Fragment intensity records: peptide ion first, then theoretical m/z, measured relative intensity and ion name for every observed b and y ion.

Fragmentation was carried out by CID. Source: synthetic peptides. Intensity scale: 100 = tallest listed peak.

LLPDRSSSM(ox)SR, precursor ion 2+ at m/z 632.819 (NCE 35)
227.175 3 b2
262.151 3 y2
292.129 1 y5^2+
298.182 1 b5^2+
324.228 1 b3
385.214 1 b7^2+
409.186 2 y3
413.695 100 y7^2+
439.255 2 b4
471.209 1 y8^2+
496.218 3 y4
502.247 4 b9^2+
519.735 26 y9^2+
545.763 1 b10^2+
576.277 6 y10^2+
583.250 7 y5
595.356 6 b5
670.282 10 y6
682.388 2 b6
769.420 2 b7
826.384 1 y7
856.452 2 b8
941.411 1 y8
1003.488 3 b9
1038.463 2 y9
1090.520 4 b10
1151.547 1 y10

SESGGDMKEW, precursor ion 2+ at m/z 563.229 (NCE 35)
205.097 21 y1
217.082 35 b2
304.114 11 b3
334.140 4 y2
361.135 4 b4
383.165 1 y6^2+
396.663 1 b8^2+
411.676 1 y7^2+
418.157 1 b5
455.192 22 y8^2+
461.185 6 b9^2+
462.235 19 y3
519.714 4 y9^2+
533.184 12 b6
593.275 16 y4
664.224 9 b7
708.302 9 y5
765.324 16 y6
792.319 16 b8
822.345 28 y7
909.377 100 y8
921.362 54 b9
1038.420 1 y9

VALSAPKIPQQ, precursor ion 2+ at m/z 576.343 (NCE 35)
171.113 1 b2
275.135 1 y2
284.197 3 b3
307.187 1 y5^2+
334.211 1 b7^2+
355.713 4 y6^2+
371.229 5 b4
372.188 43 y3
390.753 1 b8^2+
391.232 1 y7^2+
434.748 1 y8^2+
442.266 43 b5
485.272 1 y4
491.290 15 y9^2+
503.308 2 b10^2+
526.809 1 y10^2+
539.319 1 b6
613.367 1 y5
667.414 1 b7
710.420 100 y6
780.498 57 b8
781.457 30 y7
868.489 16 y8
877.551 1 b9
981.573 2 y9
1005.609 14 b10
1052.610 1 y10

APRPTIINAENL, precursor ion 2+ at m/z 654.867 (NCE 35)
246.145 9 y2
318.695 1 b6^2+
325.198 5 b3
375.187 4 y3
375.237 4 b7^2+
422.251 1 b4
432.259 3 b8^2+
446.225 5 y4
467.777 9 b9^2+
523.299 7 b5
532.298 21 b10^2+
560.267 8 y5
570.822 1 y10^2+
589.320 100 b11^2+
619.349 2 y11^2+
636.383 20 b6
673.352 6 y6
749.467 25 b7
786.436 1 y7
863.510 13 b8
887.483 1 y8
934.547 16 b9
984.536 4 y9
1063.589 28 b10
1140.637 1 y10
1177.632 1 b11

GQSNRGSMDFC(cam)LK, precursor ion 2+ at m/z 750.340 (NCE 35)
260.197 6 y2
273.119 1 b3
387.162 1 b4
407.185 1 y6^2+
420.228 9 y3
467.196 2 b9^2+
479.212 1 y8^2+
540.730 3 b10^2+
543.263 6 b5
557.263 2 y9^2+
567.296 70 y4
600.285 2 b6
614.284 2 y10^2+
620.745 3 b11^2+
657.800 7 y11^2+
677.287 4 b12^2+
682.323 7 y5
687.317 5 b7
813.363 3 y6
818.357 8 b8
900.395 2 y7
933.384 100 b9
957.417 10 y8
1080.453 18 b10
1113.518 1 y9
1227.561 1 y10
1240.483 14 b11
1314.593 2 y11
1353.567 19 b12
1442.651 1 y12

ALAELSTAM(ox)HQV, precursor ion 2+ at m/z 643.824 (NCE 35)
185.128 2 b2
246.145 2 y2
256.166 8 b3
351.666 1 y6^2+
383.204 19 y3
385.208 23 b4
395.182 1 y7^2+
451.724 5 y8^2+
498.292 51 b5
516.245 5 y9^2+
521.255 3 b10^2+
530.239 54 y4
551.763 43 y10^2+
585.285 69 b11^2+
585.324 69 b6
601.276 41 y5
608.306 4 y11^2+
686.372 6 b7
702.324 45 y6
757.409 11 b8
789.356 100 y7
902.440 38 y8
904.444 12 b9
1031.483 12 y9
1041.503 6 b10
1102.520 12 y10
1169.562 1 b11